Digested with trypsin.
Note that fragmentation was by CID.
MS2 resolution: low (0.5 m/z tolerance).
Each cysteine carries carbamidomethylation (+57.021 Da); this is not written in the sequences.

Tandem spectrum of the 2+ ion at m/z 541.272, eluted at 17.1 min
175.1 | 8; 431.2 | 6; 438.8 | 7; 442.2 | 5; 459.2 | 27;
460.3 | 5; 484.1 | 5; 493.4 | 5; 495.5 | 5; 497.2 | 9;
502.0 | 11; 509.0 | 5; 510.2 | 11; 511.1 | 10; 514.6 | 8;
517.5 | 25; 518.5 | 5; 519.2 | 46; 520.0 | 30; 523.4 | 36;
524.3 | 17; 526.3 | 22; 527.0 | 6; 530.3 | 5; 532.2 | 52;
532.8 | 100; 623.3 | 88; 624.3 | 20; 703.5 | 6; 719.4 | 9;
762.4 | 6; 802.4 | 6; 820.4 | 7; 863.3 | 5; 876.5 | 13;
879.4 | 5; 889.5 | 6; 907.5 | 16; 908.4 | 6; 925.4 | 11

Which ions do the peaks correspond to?
y1: 175.1
y4: 526.3
y5: 623.3
b4: 459.2
b6: 719.4
b7: 820.4
b8: 907.5
y6-17: 762.4
y7-17: 876.5
b4-17: 442.2
b7-18: 802.4
b8-18: 889.5
a4: 431.2
a8: 879.4
p-18^2: 532.2
b4+i: 460.3
y5+i: 624.3
b8+i: 908.4

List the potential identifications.
STNRPYTSR [near certain]